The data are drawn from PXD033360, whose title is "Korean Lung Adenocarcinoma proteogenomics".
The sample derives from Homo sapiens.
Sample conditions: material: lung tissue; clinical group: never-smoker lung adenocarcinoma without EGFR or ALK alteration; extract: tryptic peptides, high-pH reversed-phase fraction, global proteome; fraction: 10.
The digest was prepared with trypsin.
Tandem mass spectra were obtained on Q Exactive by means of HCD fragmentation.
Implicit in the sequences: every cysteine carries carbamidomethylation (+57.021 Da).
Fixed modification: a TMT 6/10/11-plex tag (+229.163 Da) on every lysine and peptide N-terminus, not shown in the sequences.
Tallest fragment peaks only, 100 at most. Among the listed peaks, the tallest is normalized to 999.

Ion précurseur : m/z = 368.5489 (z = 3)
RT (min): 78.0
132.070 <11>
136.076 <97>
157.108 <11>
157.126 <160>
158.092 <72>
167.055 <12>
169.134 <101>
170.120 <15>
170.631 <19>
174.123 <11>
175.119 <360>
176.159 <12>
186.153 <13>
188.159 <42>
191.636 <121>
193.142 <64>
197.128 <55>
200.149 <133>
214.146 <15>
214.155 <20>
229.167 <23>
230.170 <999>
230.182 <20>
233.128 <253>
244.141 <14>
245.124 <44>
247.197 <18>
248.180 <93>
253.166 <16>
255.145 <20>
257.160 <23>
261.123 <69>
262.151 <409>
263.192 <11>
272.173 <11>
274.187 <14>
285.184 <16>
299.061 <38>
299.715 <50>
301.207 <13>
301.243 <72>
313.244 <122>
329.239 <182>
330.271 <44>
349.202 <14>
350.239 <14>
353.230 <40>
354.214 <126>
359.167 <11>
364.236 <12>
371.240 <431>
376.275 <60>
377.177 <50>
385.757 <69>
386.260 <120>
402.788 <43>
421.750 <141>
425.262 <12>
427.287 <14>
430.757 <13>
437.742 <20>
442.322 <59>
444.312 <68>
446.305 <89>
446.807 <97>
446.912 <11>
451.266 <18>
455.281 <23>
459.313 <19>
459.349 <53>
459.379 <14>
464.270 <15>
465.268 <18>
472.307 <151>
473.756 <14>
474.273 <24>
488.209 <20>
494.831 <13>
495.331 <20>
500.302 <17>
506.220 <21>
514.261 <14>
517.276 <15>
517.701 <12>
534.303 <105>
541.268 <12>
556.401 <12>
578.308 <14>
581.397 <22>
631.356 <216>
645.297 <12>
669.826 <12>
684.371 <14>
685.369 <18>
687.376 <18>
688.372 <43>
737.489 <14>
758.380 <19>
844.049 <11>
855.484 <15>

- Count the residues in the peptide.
  The peptide is 7 residues long.

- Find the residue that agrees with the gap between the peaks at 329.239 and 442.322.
  A difference of 113.083 is observed; it matches leucine or isoleucine (L/I), residue mass 113.084.

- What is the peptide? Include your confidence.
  {"VLREDSR": 0.99}

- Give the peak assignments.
  175.119  y1
262.151  y2
377.177  y3
506.220  y4
329.239  b1
442.322  b2
299.715  b3^2
364.236  b4^2
421.750  b5^2
465.268  b6^2
157.108  y1-H2O
158.092  y1-NH3
244.141  y2-H2O
245.124  y2-NH3
359.167  y3-H2O
488.209  y4-H2O
645.297  y5-NH3
758.380  y6-NH3
581.397  b3-NH3
301.243  a1
514.261  internal-LRED
230.170  intact tag

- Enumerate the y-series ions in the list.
  y1, y2, y3 and y4.

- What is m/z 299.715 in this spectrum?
  m/z 299.715 is b3^2: the first 3 residues (VLR), charge 2+.

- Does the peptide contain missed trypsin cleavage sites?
  1 (after R3).